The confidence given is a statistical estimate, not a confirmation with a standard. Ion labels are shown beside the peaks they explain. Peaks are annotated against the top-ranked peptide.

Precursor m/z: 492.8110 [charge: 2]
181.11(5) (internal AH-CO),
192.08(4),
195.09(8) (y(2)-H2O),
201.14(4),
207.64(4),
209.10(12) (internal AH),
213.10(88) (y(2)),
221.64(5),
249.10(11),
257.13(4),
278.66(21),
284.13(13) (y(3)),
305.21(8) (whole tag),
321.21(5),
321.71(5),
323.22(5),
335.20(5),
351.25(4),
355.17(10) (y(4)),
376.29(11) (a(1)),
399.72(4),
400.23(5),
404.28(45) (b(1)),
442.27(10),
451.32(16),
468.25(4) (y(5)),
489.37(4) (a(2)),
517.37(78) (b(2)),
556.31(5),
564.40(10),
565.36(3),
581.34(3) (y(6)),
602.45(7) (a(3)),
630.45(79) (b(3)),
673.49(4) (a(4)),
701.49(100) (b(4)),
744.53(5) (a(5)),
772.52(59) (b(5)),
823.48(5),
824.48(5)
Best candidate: [TMTpro]-VLIAAHG [98%]
Modified residues: a TMTpro tag on the N-terminus; Elemental formula: C39[13C]7H78N10[15N]2O11; Calculated monoisotopic mass: 983.6089 Da; Backbone bonds with an ion: 5 of 6; Measured neutral mass: 983.607 Da

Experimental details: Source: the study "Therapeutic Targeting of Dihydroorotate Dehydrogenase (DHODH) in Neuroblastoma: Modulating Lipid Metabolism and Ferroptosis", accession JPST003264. The sample material stems from Homo sapiens. Experimental condition: strain: SK-N-BE(2)C; material: cells; medium: DMEM with 10% fetal bovine serum; mixed conditions: Regorafenib vs DMSO vehicle, DHODH shRNA knockdown vs LacZ control; fraction: fraction 7. Enzymatic digestion was performed using trypsin. Precursors were fragmented using HCD; instrument: Orbitrap Fusion Lumos.